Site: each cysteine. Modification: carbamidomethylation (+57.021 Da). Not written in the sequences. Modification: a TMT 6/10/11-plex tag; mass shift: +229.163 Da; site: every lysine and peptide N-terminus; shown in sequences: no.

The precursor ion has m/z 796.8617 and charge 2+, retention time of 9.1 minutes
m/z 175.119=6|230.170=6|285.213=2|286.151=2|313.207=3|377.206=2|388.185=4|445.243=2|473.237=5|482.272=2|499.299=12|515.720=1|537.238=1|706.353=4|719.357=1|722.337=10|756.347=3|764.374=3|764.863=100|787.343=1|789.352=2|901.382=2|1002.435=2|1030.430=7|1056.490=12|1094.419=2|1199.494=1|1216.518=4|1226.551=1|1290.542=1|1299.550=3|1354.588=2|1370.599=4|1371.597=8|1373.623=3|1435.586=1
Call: M[Oxidation]CPGCNEPVQR [0.99]
Formula: C60[13C]4H106N19[15N]O21S3 | Monoisotopic mass: 1591.7108 Da | Mass error: -1.2 ppm | Share of listed intensity explained: 75% | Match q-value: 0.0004 | Protein: E3 ubiquitin-protein ligase Hakai (CBLL1, Q5ZHZ4) | Stretches of unproven order: P3-E7, P8-V9
Peak identities: y1 (175.119); y4 (499.299); y9 (1056.490); y10 (1216.518); b1 (377.206); b2 (537.238); b7 (1094.419); b9 (1290.542); y2-NH3 (286.151); y4-NH3 (482.272); y10-NH3 (1199.494); b2-CH4SO (473.237); b5-CH4SO (787.343); b6-CH4SO (901.382); b7-CH4SO (1030.430); b9-CH4SO (1226.551); prec-CH4SO^2 (764.863); whole tag (230.170)

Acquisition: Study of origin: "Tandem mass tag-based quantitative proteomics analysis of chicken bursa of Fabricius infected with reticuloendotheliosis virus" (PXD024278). Species sampled: Gallus gallus. Sample details: strain: specific-pathogen-free chicken; material: bursa of Fabricius; fraction: 5. Enzyme used for proteolysis: trypsin. Tandem mass spectra were obtained on Q Exactive Plus by means of HCD fragmentation.